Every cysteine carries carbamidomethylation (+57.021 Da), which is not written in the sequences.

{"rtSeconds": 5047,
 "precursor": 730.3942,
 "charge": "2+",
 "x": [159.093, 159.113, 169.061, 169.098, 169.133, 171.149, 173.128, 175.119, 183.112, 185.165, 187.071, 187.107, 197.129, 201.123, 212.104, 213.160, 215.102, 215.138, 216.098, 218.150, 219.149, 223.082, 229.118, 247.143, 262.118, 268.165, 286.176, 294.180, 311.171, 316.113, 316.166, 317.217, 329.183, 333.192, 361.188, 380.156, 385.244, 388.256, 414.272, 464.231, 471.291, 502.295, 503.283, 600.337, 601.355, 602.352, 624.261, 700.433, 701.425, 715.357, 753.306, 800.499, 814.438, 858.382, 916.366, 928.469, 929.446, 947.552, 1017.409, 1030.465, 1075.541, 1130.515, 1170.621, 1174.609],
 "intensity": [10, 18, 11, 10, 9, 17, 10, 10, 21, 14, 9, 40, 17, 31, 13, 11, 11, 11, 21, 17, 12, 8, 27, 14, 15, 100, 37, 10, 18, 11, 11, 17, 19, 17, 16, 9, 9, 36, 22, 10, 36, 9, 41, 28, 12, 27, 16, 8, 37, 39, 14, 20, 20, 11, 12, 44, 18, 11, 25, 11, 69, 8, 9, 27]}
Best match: VSVVFNVDEGPVAK
Certainty: 99%
Modified residues: none
Molecular formula: C66H106N16O21
Calculated mass: 1458.7718 Da
Error: +1.4 ppm
Bond coverage: 11 of 13
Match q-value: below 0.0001
Measured neutral mass: 1458.774 Da
Fragment assignments: a2 159.113 | internal-EG-H2O 169.061 | b2-H2O 169.098 | internal-PV-CO 169.133 | internal-EG 187.071 | b2 187.107 | internal-PV 197.129 | y2-NH3 201.123 | internal-VD 215.102 | y2 218.150 | internal-VF-CO 219.149 | internal-VF 247.143 | internal-FN 262.118 | b3-H2O 268.165 | b3 286.176 | y3 317.217 | internal-VFN 361.188 | b4 385.244 | y4 414.272 | y5 471.291 | y6 600.337 | y7 715.357 | y8 814.438 | y9 928.469 | y10 1075.541 | y11 1174.609
Likely co-fragmented peptide: LSQITYECMWK (2+), giving b3 329.183 | y2 333.192 | y3 464.231 | y4 624.261 | y5 753.306 | y6 916.366 | y7 1017.409

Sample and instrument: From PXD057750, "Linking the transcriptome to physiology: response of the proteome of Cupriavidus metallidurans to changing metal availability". Species sampled: Cupriavidus metallidurans CH34. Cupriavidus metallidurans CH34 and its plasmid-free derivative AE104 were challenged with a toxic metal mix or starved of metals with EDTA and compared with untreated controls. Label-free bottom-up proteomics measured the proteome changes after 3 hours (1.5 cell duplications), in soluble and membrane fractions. Protease: trypsin. MS2 spectra: HCD, acquired on Orbitrap Exploris 480.